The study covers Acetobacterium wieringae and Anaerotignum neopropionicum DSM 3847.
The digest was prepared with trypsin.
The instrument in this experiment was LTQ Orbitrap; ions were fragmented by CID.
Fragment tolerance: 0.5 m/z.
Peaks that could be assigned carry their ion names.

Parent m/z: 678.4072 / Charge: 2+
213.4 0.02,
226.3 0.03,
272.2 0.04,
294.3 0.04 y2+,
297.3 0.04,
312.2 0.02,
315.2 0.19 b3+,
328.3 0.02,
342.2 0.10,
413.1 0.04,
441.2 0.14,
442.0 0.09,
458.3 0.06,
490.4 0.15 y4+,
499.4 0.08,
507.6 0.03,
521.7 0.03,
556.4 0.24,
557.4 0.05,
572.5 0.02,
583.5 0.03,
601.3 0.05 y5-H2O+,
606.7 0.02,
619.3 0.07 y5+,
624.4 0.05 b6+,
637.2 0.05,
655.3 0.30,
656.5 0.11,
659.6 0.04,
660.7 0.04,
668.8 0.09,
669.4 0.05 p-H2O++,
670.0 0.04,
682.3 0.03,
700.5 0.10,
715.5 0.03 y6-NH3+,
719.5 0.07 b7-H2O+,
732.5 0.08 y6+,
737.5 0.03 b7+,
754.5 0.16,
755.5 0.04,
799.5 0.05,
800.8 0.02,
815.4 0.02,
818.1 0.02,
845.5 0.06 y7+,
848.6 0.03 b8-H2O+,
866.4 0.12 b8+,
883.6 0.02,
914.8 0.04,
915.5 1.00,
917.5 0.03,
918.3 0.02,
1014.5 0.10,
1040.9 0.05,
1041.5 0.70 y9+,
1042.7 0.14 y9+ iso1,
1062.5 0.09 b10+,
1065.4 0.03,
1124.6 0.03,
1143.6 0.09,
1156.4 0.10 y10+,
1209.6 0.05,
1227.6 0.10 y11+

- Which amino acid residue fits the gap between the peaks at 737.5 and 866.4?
  Gap of 128.9 observed, consistent with residue mass 129.0 for glutamate (E).

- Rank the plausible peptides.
  1. KADPVILEPVFK (90%)

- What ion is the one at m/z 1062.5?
  The peak at m/z 1062.5 comes from b10+, that is, the first 10 residues (KADPVILEPV), charge 1+.

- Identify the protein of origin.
  Elongation factor G (fusA_2, A0A1F2PEN7, Acetobacterium wieringae), residues 594 to 605.

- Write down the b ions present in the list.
  b3, b6, b7, b8 and b10.